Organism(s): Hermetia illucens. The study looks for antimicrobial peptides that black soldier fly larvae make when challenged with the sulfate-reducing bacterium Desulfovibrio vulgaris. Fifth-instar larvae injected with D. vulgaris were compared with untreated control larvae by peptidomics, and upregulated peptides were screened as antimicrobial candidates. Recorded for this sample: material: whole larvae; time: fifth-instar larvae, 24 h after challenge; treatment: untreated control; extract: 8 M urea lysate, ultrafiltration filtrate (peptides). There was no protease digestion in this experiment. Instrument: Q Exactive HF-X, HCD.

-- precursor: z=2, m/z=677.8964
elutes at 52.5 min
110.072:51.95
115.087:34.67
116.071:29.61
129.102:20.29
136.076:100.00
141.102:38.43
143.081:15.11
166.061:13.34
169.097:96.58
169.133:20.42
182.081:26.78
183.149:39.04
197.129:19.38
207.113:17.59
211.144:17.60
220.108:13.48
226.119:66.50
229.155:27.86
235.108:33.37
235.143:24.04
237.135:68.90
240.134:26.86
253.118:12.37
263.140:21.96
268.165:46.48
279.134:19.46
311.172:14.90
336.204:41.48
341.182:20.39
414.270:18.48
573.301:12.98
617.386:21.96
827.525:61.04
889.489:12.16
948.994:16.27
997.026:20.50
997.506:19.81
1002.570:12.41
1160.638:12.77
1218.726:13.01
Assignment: AAPIIAARAAPVAY [strong, 90%]
Theoretical neutral mass: 1353.7769 Da | Precursor error: +1.0 ppm | Intensity explained: 27% | Taxon: Hermetia illucens | Neutral mass: 1353.778 Da
Peak assignments: a2 at 115.09, immonium Y at 136.08, b2 at 143.08, y1 at 182.08, y2-18 at 235.11, b3 at 240.13, y2 at 253.12, int APV at 268.17, y9 at 889.49, y10 at 1002.57